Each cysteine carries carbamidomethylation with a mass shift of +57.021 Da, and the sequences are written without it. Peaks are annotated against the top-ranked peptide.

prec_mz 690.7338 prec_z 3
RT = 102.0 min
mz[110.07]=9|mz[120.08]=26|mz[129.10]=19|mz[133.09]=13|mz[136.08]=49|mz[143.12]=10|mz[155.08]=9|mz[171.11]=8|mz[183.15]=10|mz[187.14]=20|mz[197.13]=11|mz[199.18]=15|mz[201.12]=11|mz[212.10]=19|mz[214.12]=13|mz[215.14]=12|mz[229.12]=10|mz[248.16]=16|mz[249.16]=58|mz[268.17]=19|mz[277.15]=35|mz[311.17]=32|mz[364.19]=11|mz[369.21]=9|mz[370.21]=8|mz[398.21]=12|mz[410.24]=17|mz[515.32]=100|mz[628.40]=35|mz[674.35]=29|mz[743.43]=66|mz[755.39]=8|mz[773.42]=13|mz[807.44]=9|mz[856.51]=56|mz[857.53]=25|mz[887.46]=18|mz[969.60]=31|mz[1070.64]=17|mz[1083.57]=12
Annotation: y2 = 248.16, y5 = 515.32, y6 = 628.40, y7 = 743.43, y8 = 856.51, y9 = 969.60, y10 = 1070.64, b2 = 277.15, b3 = 364.19, b6 = 674.35, b7 = 773.42, b8 = 887.46, y1-18 = 129.10, y4-17^2 = 201.12, b10-18 = 1083.57, a2 = 249.16, GL-28 internal = 143.12, PG internal = 155.08, GL internal = 171.11, LT-28 internal = 187.14, LT-18 internal = 197.13, PN internal = 212.10, NV internal = 214.12, LT internal = 215.14, ID internal = 229.12, LPG internal = 268.17, PNV internal = 311.17, PGLT internal = 369.21, SPNV internal = 398.21, PNVV internal = 410.24, imm. Y = 136.08
Proposed sequence: IYSPNVVNLTLIDLPGLTK
Probability: 99%
Next best: -
Modifications: none
Chemical formula: C96H160N22O28
Calculated monoisotopic mass: 2069.1772 Da
Mass error: +1.1 ppm
Bond coverage: 12 of 18
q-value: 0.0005
Cleavage: one end was not made by the enzyme
Order not fixed by the main ion series: I1-Y2, P4-V6, P15-L17, T18-K19

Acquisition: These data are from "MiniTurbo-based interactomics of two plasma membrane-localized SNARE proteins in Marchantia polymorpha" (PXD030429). Species of origin: Marchantia polymorpha. Protease for the digest: trypsin. Which instrument and fragmentation? Q Exactive and HCD.